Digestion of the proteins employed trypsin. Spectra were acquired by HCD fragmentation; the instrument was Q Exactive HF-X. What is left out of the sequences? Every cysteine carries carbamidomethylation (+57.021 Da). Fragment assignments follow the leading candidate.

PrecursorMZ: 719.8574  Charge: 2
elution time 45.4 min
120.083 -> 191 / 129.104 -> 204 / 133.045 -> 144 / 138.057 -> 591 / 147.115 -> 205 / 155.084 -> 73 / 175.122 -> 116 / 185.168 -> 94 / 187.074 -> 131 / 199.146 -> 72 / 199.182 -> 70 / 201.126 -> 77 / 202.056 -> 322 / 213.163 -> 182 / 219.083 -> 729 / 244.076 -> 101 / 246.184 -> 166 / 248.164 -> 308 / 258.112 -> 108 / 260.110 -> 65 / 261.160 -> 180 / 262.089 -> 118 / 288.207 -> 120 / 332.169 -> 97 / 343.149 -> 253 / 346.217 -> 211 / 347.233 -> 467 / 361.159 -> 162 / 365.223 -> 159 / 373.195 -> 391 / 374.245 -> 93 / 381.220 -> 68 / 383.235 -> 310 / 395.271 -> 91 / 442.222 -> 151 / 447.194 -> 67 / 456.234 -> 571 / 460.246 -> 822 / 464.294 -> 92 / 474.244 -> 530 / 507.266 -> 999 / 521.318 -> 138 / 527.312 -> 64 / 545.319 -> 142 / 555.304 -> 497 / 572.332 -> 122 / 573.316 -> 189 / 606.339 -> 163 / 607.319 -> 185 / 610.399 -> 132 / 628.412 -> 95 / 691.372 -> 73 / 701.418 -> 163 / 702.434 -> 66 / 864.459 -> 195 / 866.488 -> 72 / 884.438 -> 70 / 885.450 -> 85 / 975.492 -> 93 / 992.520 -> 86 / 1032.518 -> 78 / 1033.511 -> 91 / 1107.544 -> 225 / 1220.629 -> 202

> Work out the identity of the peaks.
147.115 is y1, 248.164 is y2, 460.246 is y4, 607.319 is y5, 864.459 is y8, 992.520 is y9, 1107.544 is y10, 1220.629 is y11, 219.083 is b2, 332.169 is b3, 447.194 is b4, 129.104 is y1-H2O, 975.492 is y9-NH3, 155.084 is b2-CH4SO, 120.083 is immonium F

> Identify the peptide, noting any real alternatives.
AM(ox)IDQGSLFPDTK [very strong]

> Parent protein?
DnaD domain-containing protein (RAK27_17670, A0AAW9JXY4, Carnobacterium maltaromaticum), residues 43 to 55.

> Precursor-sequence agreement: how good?
Theory gives m/z 719.8478; the error is then +13.4 ppm.